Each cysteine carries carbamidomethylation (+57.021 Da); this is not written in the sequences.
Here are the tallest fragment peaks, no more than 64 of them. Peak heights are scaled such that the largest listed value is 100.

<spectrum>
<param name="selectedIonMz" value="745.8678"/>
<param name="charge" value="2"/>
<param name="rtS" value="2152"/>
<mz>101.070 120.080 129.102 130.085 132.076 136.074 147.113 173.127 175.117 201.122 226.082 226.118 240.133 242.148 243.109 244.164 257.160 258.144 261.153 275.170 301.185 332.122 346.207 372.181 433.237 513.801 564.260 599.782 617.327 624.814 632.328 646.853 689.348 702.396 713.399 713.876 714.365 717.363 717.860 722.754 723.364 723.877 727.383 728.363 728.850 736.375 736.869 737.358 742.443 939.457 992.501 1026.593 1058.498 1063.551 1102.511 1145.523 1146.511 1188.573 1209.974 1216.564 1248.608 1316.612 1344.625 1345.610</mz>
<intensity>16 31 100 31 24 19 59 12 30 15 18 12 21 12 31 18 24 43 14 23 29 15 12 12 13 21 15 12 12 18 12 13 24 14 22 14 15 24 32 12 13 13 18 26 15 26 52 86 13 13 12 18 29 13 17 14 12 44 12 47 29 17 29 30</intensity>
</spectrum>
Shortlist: {"NQGQARTNSTSAQK": "99%"}
Elemental formula: C57H99N23O24
Calculated mass: 1489.7233 Da
Mass error: -1.5 ppm
Matched intensity: 53%
Observed mass: 1489.721 Da
Peaks accounted for:
101.070  Q immonium
129.102  y_1-H2O+
130.085  y_1-NH3+
147.113  y_1+
226.082  b_2-NH3+
243.109  b_2+
257.160  y_2-H2O+
258.144  y_2-NH3+
275.170  y_2+
346.207  y_3+
433.237  y_4+
564.260  b_11-H2O++
599.782  b_12-H2O++
624.814  y_12++
717.363  y_7-H2O+
736.869  precursor-H2O++
737.358  precursor-NH3++
992.501  y_9+
1058.498  b_10+
1063.551  y_10+
1145.523  b_11+
1188.573  a_12+
1216.564  b_12+
1248.608  y_12+
1344.625  b_13+

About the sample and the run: Conditions of this sample: run type: standard. Peptide fragmentation: HCD. Origin: chemical peptide synthesis.